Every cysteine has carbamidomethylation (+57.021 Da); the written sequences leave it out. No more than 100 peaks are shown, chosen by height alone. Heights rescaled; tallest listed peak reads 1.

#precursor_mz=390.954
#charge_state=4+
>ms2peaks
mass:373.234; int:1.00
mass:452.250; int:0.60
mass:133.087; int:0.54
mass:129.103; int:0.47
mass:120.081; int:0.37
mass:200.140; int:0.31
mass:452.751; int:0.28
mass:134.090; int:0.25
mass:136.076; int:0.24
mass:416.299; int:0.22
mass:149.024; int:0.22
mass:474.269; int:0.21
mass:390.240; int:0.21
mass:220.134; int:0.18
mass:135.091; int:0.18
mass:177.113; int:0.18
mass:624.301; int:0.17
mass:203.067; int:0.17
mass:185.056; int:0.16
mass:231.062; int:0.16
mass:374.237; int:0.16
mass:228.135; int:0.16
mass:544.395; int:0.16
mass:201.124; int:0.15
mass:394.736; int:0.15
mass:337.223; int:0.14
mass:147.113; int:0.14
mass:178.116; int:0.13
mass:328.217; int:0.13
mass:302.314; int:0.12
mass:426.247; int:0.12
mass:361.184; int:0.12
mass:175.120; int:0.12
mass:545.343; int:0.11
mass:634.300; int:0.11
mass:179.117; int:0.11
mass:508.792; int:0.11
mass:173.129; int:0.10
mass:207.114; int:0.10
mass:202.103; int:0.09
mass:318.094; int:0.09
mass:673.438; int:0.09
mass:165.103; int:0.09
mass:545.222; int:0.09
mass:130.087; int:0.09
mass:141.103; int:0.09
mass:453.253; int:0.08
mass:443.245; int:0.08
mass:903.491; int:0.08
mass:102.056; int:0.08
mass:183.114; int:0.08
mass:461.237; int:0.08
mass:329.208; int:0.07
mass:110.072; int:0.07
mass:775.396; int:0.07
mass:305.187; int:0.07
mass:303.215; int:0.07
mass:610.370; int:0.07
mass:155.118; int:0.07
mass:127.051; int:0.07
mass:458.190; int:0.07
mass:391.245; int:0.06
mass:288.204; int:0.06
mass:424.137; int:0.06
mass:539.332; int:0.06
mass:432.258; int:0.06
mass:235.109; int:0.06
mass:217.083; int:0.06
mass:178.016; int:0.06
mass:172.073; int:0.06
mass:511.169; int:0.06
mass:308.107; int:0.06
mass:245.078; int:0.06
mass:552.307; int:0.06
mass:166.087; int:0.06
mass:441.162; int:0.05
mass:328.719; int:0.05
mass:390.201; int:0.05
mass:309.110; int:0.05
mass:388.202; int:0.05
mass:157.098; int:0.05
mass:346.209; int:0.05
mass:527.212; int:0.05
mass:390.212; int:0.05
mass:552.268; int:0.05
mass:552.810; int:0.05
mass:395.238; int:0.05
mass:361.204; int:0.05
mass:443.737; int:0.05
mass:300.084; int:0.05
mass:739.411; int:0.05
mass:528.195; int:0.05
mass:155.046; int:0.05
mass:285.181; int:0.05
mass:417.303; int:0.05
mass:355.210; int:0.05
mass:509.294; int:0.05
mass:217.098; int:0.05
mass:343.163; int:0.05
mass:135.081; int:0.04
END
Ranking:
1. NLDDSIDDEKLRK, probability 99%
Modifications: none
Formula: C64H109N19O26
Theoretical neutral mass: 1559.7791 Da
Backbone bonds with an ion: 11 of 12
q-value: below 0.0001
Protein: Polyadenylate-binding protein (PABPC1L, E1BNB4)
Organism: Bos taurus
Observed mass: 1559.787 Da
Order not fixed by the main ion series: N1-L2
Fragment ions:
147.113  y1
303.215  y2
416.299  y3
544.395  y4
673.438  y5
337.223  y5^2
394.736  y6^2
903.491  y7
452.250  y7^2
508.792  y8^2
552.307  y9^2
228.135  b2
343.163  b3
458.190  b4
545.222  b5
129.103  y1-18
130.087  y1-17
328.217  y5-18^2
443.245  y7-18^2
443.737  y7-17^2
441.162  b4-17
527.212  b5-18
528.195  b5-17
200.140  a2
300.084  internal DDS-18
318.094  internal DDS
102.056  immonium E
328.719  y5-18^2 M+1
395.238  y6^2 M+1
417.303  y3 M+1
452.751  y7^2 M+1
453.253  y7^2 M+2
509.294  y8^2 M+1
552.810  y9^2 M+1

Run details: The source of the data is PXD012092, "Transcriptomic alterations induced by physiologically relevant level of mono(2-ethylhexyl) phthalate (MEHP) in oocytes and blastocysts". Species of origin: Bos taurus. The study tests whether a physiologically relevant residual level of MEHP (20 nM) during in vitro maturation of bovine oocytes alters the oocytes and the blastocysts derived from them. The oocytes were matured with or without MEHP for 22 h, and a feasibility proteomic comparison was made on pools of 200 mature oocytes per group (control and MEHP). Recorded for this sample: material: in vitro matured oocytes (pool of 200). The protease here was trypsin. The measurements were made on Q Exactive.